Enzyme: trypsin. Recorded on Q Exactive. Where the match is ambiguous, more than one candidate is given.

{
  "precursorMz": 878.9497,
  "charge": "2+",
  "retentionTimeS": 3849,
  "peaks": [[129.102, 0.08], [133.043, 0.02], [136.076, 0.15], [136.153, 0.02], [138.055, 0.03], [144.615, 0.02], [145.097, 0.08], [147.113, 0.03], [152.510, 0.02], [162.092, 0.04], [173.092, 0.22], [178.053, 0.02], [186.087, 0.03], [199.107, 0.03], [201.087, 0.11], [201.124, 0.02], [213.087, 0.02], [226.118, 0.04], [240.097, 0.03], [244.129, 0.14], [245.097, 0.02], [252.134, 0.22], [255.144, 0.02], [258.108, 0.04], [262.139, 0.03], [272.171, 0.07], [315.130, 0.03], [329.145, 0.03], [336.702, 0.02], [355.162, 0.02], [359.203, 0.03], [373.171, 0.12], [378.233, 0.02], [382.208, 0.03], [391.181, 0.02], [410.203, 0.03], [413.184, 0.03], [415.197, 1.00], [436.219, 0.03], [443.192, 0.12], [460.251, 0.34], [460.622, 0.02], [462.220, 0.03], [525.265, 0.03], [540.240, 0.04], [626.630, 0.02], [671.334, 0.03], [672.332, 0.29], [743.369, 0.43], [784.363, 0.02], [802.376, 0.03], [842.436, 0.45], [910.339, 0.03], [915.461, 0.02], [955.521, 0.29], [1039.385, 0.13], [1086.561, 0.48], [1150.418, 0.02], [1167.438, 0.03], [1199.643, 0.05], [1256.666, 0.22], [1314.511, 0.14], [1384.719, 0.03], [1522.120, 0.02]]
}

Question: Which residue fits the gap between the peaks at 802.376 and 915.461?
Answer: The gap equals 113.085 and corresponds to leucine or isoleucine (L/I), which has a residue mass of 113.084.

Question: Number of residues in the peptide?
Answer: Residue count: 17.

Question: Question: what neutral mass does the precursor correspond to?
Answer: 1755.885 Da. Working: subtract the proton mass 1.00728 from the m/z, then multiply by 2.

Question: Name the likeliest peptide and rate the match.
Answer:
#1 TAAEQGIMIVAPDTSPR, 99%

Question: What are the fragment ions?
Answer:
145.097 a2
173.092 b2
186.087 int. QG
201.087 int. AE
213.087 int. PD
226.118 b3-H2O
240.097 int. EQ-H2O
244.129 b3
255.144 y2-NH3
258.108 int. EQ
272.171 y2
315.130 int. EQG
329.145 int. AEQ
355.162 b4-H2O
359.203 y3
373.171 b4
460.251 y4
540.240 b6-H2O
671.334 b7
672.332 y6
743.369 y7
784.363 b8-H2O
802.376 b8
842.436 y8
915.461 b9
955.521 y9
1086.561 y10
1199.643 y11
1256.666 y12
1384.719 y13

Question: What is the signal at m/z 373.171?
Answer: The annotation at m/z 373.171 is b4, which stands for the first 4 residues (TAAE), charge 1+.

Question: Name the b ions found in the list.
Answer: b2, b3, b4, b7, b8 and b9.

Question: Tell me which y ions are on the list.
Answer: y2, y3, y4, y6, y7, y8, y9, y10, y11, y12 and y13.